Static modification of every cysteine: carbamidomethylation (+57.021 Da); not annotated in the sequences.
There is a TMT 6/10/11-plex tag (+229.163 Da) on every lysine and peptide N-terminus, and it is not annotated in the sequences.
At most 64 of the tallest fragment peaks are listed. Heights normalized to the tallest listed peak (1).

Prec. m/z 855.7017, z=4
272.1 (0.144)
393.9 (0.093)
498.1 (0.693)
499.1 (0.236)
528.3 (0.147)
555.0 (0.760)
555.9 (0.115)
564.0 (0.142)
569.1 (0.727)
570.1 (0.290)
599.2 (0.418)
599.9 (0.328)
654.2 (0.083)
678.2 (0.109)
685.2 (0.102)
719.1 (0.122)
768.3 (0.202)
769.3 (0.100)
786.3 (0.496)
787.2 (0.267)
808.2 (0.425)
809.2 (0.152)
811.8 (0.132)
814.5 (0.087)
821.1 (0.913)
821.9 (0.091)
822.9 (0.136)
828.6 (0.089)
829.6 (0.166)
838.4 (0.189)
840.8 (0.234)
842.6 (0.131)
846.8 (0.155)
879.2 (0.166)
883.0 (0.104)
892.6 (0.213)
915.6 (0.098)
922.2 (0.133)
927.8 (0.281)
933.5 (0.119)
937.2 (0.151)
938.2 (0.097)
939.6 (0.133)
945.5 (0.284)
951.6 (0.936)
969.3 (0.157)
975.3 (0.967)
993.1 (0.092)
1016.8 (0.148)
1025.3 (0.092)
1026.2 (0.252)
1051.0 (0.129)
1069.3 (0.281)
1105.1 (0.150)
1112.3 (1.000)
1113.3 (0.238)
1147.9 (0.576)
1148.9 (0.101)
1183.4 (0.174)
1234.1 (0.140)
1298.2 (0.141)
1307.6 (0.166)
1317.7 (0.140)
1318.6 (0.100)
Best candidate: AVTIATPATAAPAAVSAATTTSAQEEPAAAPEPR - 90%
PTMs: only the fixed ones
Backbone bonds with an ion: 12 of 33
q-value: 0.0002
Source protein: Serine/arginine repetitive matrix protein 1 (Srrm1, Q52KI8)
Protein positions: 877-910
Species: Mus musculus
Precursor neutral mass: 3418.778 Da
Order not shown by the fragments: A1-A5, P7-T9, P12-A18, T20-E25, P27-A29, P31-E32, P33-R34
Peaks accounted for: 1112.3 (y23++) | 569.1 (y5) | 498.1 (y4) | 1147.9 (y24++) | 786.3 (b6) | 808.2 (y8) | 599.2 (b11++) | 570.1 (y5 isotope) | 787.2 (b6 isotope) | 499.1 (y4 isotope) | 768.3 (b6-H2O or b15++) | 838.4 (b17-H2O++) | 1183.4 (y25++) | 809.2 (y8 isotope) | 937.2 (y9) | 272.1 (y2) | 1317.7 (y28++) | 933.5 (b19++) | 883.0 (b18++) | 685.2 (b5) | 938.2 (y9 isotope)

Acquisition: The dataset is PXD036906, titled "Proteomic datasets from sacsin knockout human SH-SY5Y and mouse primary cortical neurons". Derived from Mus musculus. Cleaved with trypsin. The fragmentation method was CID. Fragment tolerance: 0.5 m/z.